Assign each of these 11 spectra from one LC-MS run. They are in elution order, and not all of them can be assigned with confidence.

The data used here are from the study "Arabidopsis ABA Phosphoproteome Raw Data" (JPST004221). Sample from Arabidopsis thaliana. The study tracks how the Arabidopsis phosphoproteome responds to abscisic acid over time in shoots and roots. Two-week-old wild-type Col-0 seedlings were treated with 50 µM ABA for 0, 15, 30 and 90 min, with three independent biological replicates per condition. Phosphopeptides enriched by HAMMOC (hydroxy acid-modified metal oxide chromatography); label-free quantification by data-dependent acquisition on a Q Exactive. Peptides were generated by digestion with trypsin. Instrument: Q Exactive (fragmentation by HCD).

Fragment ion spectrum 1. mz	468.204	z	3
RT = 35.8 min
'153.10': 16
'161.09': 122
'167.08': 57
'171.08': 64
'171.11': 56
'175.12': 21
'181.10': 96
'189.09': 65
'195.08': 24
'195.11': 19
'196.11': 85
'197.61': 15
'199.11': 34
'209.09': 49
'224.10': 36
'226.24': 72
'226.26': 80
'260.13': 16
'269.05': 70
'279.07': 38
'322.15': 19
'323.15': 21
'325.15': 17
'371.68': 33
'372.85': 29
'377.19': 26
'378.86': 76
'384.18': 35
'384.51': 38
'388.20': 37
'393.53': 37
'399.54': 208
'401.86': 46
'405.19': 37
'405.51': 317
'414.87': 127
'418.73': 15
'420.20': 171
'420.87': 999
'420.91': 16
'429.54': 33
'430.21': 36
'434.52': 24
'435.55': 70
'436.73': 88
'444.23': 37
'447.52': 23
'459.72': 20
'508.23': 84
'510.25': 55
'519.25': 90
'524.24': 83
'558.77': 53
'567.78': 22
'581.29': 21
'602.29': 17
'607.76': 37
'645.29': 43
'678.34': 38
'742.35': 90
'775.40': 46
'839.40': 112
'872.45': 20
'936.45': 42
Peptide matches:
1. TSPT[+79.9663]PPPHWM[+15.9949]R, moderate
2. TS[+79.9663]PTPPPHWM[+15.9949]R, very weak
Positional isomers that this scan does not fully resolve.
Identified fragments (best match): a2 161.09, b2-H2O 171.08, y1 175.12, b2 189.09, y2 322.15, y4++ 323.15, y5++ 371.68, y6-CH4SO++ 388.20, y9+++ 405.51, y6++ 420.20, y10+++ 434.52, precursor-H3PO4+++ 435.55, y3-CH4SO 444.23, y3 508.23, y8-H3PO4++ 510.25, y9-H3PO4++ 558.77, y4-CH4SO 581.29, y10-H3PO4++ 602.29, y9++ 607.76, y4 645.29, y5-CH4SO 678.34, y5 742.35, y6-CH4SO 775.40, y6 839.40, y7-CH4SO 872.45, y7 936.45

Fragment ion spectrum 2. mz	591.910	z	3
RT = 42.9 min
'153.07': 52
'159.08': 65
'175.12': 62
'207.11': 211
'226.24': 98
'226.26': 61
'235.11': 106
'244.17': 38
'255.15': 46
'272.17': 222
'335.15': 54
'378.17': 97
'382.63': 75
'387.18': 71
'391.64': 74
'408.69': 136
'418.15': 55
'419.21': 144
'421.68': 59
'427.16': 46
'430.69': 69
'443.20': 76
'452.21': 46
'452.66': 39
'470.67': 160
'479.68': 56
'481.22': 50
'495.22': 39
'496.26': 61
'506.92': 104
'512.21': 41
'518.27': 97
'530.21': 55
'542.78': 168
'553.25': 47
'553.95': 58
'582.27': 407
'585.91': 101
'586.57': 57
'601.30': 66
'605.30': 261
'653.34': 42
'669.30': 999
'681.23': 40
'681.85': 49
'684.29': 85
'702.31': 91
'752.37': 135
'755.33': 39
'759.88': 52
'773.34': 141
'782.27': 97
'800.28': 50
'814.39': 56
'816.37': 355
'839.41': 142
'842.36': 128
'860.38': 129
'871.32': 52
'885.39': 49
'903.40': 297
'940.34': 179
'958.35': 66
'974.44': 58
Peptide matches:
1. DGS[+79.9663]KGSSTASFSYM[+15.9949]PR, weak
2. DGSKGS[+79.9663]STASFSYM[+15.9949]PR, weak
3. DGSKGSS[+79.9663]TASFSYM[+15.9949]PR, very weak
Positional isomers that this scan does not fully resolve.
Identified fragments (best match): AS internal 159.08, y1 175.12, SF-CO internal 207.11, SF internal 235.11, y2-NH3 255.15, y2 272.17, y5++ 335.15, b9-H3PO4++ 387.18, b8-H2O++ 391.64, y6++ 408.69, y3 419.21, b9-H2O++ 427.16, b10-H3PO4++ 430.69, y7-H2O++ 443.20, y7++ 452.21, b10-H2O++ 470.67, b10++ 479.68, y4-CH4SO 518.27, y4 582.27, precursor-H2O+++ 585.91, y5-CH4SO 605.30, y5 669.30, b7-H2O 681.23, b8-H3PO4 702.31, y6-CH4SO 752.37, b9-H3PO4 773.34, b8-H2O 782.27, b8 800.28, y6 816.37, y7-CH4SO 839.41, b10-H3PO4 860.38, b9 871.32, y7-H2O 885.39, y7 903.40, b10-H2O 940.34, b10 958.35, y8 974.44

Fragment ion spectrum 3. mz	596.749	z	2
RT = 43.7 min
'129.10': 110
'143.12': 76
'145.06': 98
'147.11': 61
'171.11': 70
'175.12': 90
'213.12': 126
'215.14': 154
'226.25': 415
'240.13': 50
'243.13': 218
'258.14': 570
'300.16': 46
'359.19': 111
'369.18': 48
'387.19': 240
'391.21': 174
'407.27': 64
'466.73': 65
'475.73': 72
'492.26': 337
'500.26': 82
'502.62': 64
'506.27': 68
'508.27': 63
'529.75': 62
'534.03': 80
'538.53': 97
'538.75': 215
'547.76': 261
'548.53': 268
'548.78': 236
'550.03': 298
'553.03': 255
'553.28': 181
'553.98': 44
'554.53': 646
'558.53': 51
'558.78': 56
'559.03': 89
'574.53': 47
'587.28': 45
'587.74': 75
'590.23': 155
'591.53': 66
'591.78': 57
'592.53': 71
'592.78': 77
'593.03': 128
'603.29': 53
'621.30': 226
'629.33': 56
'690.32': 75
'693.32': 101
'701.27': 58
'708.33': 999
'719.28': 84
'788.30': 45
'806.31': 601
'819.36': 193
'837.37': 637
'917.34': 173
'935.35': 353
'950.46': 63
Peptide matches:
1. SGLESETFS[+79.9663]R, very strong
Identified fragments: GL-CO internal 143.12, b2 145.06, GL internal 171.11, y1 175.12, LE-CO internal 215.14, b3-H2O 240.13, LE internal 243.13, b3 258.14, GLE internal 300.16, a4 359.19, b4-H2O 369.18, b4 387.19, y3-H3PO4 391.21, y8-H3PO4++ 475.73, y4-H3PO4 492.26, precursor-H3PO4++ 547.76, y4 590.23, y5-H3PO4 621.30, y5-H2O 701.27, y6-H3PO4 708.33, y5 719.28, y6-H2O 788.30, y6 806.31, y7-H3PO4 837.37, y7-H2O 917.34, y7 935.35, y8-H3PO4 950.46

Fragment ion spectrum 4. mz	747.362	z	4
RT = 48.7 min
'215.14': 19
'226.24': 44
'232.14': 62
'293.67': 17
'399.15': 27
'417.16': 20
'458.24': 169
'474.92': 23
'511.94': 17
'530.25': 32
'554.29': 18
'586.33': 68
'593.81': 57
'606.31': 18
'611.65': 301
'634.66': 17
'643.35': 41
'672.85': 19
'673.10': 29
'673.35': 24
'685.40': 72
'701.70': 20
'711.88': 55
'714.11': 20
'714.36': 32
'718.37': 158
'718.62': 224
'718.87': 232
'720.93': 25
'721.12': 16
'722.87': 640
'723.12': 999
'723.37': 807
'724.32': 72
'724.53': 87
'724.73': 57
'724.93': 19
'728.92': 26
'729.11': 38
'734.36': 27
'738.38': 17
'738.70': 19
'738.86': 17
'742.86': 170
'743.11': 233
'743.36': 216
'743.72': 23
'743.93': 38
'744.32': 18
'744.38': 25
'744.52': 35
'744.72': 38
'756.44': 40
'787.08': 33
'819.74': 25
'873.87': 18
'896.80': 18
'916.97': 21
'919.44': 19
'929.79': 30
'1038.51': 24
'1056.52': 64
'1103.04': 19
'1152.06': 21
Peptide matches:
1. EASELKESLS[+79.9663]PGQQHVSQNTAVKPEGR, moderate
2. EASELKES[+79.9663]LSPGQQHVSQNTAVKPEGR, very weak
Positional isomers that this scan does not fully resolve.
Identified fragments (best match): y2 232.14, y5++ 293.67, b4-H2O 399.15, b4 417.16, y4 458.24, y13+++ 474.92, b5 530.25, y5 586.33, y11++ 593.81, y17+++ 611.65, y12++ 643.35, y6 685.40, y13++ 711.88, precursor-H3PO4++++ 722.87, precursor-H3PO4++++ M+1 723.12, precursor-H3PO4++++ M+2 723.37, precursor-H2O++++ 742.86, precursor-NH3++++ 743.11, precursor-NH3++++ M+1 743.36, y7 756.44, y22+++ 819.74, y17++ 916.97, b10-H3PO4 1056.52

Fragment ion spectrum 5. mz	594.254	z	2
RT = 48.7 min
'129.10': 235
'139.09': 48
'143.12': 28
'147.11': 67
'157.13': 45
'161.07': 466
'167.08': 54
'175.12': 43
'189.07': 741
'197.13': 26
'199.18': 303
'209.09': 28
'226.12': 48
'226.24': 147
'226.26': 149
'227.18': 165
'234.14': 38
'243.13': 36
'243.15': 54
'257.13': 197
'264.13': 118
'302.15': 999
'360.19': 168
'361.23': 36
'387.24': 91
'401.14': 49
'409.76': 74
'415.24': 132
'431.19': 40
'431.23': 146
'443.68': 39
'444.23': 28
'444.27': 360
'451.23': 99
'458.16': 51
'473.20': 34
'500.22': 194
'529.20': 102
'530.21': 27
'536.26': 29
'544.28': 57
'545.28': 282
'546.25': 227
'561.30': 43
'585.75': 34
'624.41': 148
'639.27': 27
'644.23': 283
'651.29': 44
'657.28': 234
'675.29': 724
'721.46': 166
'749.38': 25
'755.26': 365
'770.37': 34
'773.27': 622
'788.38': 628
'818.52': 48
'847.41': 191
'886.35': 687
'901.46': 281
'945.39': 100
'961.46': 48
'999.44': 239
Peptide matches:
1. GMLIEDAGS[+79.9663]SK, moderate
2. GMLIEDAGSS[+79.9663]K, very weak
Positional isomers that this scan does not fully resolve.
Identified fragments (best match): y1-H2O 129.10, y1 147.11, a2 161.07, b2 189.07, LI-CO internal 199.18, LI internal 227.18, y2 234.14, IE internal 243.13, b3 302.15, y4-H3PO4 360.19, a4 387.24, y3 401.14, b4 415.24, y5-H3PO4 431.23, y8++ 443.68, y9-H3PO4++ 451.23, y4 458.16, y9++ 500.22, y5 529.20, b5 544.28, y6-H3PO4 546.25, y6 644.23, y7-H3PO4 675.29, y7-H2O 755.26, y7 773.27, y8-H3PO4 788.38, y8 886.35, y9-H3PO4 901.46, y9 999.44

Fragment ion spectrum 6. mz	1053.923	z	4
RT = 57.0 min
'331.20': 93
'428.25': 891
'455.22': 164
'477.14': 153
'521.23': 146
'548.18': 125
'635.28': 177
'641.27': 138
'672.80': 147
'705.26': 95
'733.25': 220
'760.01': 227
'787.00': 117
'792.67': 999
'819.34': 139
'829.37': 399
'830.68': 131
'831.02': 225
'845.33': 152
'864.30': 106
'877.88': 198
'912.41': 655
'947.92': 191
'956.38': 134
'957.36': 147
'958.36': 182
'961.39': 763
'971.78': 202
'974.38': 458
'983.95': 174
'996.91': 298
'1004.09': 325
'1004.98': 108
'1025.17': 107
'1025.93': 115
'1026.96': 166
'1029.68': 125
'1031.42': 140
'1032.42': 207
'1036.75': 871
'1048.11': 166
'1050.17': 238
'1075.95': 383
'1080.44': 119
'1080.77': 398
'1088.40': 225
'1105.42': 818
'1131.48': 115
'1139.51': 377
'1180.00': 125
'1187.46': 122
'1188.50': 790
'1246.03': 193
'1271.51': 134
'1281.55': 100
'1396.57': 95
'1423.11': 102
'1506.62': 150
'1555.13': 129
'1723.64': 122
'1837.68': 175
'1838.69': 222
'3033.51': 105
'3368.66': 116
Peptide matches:
1. SQNQDSGQEMPS[+79.9663]PDAANPQSAAPS[+79.9663]PTDGDREDQSEPPSK, strong
Identified fragments: y3 331.20, y4 428.25, PQSAA internal 455.22, PS[+79.9663]PD internal 477.14, PS[+79.9663]PDA internal 548.18, y11-H2O++ 635.28, y17+++ 641.27, y12++ 672.80, y22+++ 792.67, y15++ 829.37, y23+++ 830.68, y23+++ M+1 831.02, b8 845.33, y17-H3PO4++ 912.41, y18-H3PO4++ 947.92, b9-H2O 956.38, b9-NH3 957.36, y17++ 961.39, b9 974.38, y18++ 996.91, y20-H3PO4++ 1026.96, y19++ 1032.42, y29+++ 1036.75, y20++ 1075.95, y30+++ 1080.44, y30+++ M+1 1080.77, b10-NH3 1088.40, b10 1105.42, y21-NH3++ 1131.48, y22-H3PO4++ 1139.51, y22-NH3++ 1180.00, y22++ 1188.50, b12-H3PO4 1271.51, b16 1723.64, b17 1837.68, b17 M+1 1838.69

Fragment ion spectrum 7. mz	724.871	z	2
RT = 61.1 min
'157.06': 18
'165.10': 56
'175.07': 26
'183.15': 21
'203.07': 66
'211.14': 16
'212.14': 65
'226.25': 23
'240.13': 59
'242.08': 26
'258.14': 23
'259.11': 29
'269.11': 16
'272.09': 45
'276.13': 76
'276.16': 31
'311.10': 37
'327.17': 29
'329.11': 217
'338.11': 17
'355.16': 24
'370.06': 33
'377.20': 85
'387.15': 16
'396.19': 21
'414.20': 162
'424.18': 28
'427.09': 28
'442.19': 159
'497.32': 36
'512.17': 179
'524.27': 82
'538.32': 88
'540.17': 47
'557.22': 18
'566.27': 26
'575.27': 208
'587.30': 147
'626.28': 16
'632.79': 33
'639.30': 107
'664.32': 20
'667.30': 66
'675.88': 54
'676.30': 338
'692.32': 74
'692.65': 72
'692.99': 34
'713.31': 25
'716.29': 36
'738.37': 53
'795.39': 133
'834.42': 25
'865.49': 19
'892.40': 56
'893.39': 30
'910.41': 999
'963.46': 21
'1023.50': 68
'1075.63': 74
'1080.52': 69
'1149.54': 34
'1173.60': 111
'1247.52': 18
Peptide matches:
1. FQPLEAVS[+79.9663]PRPK, strong
Identified fragments: b2-NH3 259.11, b2 276.13, y4 497.32, y10-H3PO4++ 538.32, y10++ 587.30, y5 664.32, precursor-H3PO4++ 675.88, y7 834.42, y8-H3PO4 865.49, y8 963.46, y10-H3PO4 1075.63, y10 1173.60

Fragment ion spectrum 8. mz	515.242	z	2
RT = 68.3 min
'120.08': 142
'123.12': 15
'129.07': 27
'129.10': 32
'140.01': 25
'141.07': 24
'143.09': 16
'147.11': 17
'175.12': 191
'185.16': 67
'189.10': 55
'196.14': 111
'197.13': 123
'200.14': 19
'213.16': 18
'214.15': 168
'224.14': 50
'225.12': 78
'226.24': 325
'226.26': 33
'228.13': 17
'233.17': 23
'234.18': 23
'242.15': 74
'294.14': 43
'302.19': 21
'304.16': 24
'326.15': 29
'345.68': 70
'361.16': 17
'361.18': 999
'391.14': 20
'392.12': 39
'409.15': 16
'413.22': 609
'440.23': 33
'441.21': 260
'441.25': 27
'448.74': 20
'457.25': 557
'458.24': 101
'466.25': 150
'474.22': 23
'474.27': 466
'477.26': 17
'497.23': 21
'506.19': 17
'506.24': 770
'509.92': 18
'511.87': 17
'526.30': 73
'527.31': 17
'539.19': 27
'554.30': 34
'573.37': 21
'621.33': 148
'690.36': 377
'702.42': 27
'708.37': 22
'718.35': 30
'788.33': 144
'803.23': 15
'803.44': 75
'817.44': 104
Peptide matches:
1. QLS[+79.9663]FIGER, very strong
Identified fragments: imm(F) 120.08, y1 175.12, a2 214.15, b2-H2O 224.14, b2-NH3 225.12, b2 242.15, y2 304.16, y6-H3PO4++ 345.68, y3 361.18, b3-H2O 391.14, b3-NH3 392.12, b3 409.15, b4-H3PO4 458.24, precursor-H3PO4++ 466.25, y4 474.27, precursor-H2O++ 506.24, b4-NH3 539.19, y5 621.33, y6-H3PO4 690.36, y6 788.33, y7-H3PO4 803.44

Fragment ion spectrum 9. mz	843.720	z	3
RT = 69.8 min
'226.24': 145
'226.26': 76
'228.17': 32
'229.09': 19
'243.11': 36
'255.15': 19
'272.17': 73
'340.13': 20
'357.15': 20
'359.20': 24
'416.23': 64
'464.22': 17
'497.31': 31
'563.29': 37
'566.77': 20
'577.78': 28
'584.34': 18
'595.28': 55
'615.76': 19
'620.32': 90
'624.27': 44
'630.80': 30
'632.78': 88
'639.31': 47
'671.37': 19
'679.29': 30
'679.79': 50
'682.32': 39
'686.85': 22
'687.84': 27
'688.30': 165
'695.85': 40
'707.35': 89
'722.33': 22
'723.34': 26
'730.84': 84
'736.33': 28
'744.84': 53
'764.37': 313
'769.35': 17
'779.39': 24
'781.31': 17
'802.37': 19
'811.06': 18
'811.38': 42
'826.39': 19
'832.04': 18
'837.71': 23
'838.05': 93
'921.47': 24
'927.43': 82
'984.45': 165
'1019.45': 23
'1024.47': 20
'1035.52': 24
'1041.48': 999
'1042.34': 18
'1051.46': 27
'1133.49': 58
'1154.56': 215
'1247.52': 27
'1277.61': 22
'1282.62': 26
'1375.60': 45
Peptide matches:
1. VKS[+79.9663]SLSSSYNNQIGGYGSGFGSPR, moderate
2. VKSS[+79.9663]LSSSYNNQIGGYGSGFGSPR, very weak
Positional isomers that this scan does not fully resolve.
Identified fragments (best match): b2 228.17, NN internal 229.09, NQ internal 243.11, y2-NH3 255.15, y2 272.17, NNQ internal 357.15, y3 359.20, y4 416.23, y9++ 464.22, b5-H3PO4 497.31, y5 563.29, y12++ 577.78, b6-H3PO4 584.34, b5 595.28, b11-NH3++ 615.76, y6 620.32, b11++ 624.27, b12-H3PO4++ 639.31, b7-H3PO4 671.37, b12-H2O++ 679.29, b12-NH3++ 679.79, b6 682.32, b12++ 688.30, b13-H3PO4++ 695.85, y7 707.35, b13++ 744.84, y8 764.37, b7 769.35, precursor-H3PO4+++ 811.06, precursor-H2O+++ 837.71, precursor-NH3+++ 838.05, b9-H3PO4 921.47, y9 927.43, y10 984.45, b9 1019.45, y20++ 1024.47, b10-H3PO4 1035.52, y11 1041.48, b10 1133.49, y12 1154.56, b11 1247.52, b12-H3PO4 1277.61, y13 1282.62, b12 1375.60

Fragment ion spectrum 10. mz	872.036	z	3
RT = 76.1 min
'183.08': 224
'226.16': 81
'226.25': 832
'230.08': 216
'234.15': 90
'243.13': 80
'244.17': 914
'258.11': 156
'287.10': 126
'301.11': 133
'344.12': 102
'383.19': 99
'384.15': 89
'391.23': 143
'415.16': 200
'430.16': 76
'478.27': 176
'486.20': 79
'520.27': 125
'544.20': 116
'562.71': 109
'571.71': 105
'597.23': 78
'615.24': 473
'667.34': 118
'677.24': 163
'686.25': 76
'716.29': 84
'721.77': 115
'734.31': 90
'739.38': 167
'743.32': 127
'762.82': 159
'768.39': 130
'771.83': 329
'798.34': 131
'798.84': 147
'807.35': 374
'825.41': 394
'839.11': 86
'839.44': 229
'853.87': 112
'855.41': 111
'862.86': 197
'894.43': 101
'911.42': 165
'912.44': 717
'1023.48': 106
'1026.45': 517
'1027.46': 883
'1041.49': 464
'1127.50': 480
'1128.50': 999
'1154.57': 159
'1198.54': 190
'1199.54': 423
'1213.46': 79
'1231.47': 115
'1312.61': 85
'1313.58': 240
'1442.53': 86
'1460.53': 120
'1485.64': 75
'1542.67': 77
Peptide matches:
1. DNPGLDDDDEDTSALESGTFNTASK, strong
Identified fragments: b2 230.08, y2 234.15, PGLD internal 383.19, b4 384.15, y5 520.27, y6 667.34, y7 768.39, y8 825.41, y9-H2O 894.43, y9 912.44, y10-H2O 1023.48, y10 1041.49, y11 1154.57, b14 1460.53

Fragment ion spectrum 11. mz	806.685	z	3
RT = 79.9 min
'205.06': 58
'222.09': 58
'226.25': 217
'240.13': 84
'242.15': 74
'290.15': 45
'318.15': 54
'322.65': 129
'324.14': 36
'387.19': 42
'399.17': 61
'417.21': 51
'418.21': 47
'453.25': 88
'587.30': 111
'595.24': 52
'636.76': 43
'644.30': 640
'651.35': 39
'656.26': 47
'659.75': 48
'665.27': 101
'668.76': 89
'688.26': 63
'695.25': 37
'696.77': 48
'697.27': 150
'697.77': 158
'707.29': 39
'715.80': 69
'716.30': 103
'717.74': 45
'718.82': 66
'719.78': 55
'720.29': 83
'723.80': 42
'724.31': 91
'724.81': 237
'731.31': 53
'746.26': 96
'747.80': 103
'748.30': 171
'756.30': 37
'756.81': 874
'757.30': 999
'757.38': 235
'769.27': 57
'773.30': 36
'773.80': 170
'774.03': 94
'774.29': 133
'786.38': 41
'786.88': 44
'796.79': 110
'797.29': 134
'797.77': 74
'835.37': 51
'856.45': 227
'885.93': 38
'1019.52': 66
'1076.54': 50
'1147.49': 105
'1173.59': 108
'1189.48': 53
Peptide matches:
1. LQQT[+79.9663]PTPM[+15.9949]AT[+79.9663]PGYVIPEENR, strong
2. LQQTPT[+79.9663]PM[+15.9949]AT[+79.9663]PGYVIPEENR, very weak
Positional isomers that this scan does not fully resolve.
Identified fragments (best match): b2 242.15, PGY internal 318.15, y5++ 322.65, PGYV internal 417.21, y3 418.21, b4-H3PO4 453.25, y10++ 587.30, y5 644.30, b6-H3PO4 651.35, b6-H2O 731.31, y6 757.38, precursor-H3PO4+++ 774.03, y14-H3PO4++ 786.38, y14-H3PO4++ M+1 786.88, y14++ 835.37, y7 856.45, y8 1019.52, y9 1076.54, b10-H3PO4 1147.49, y10 1173.59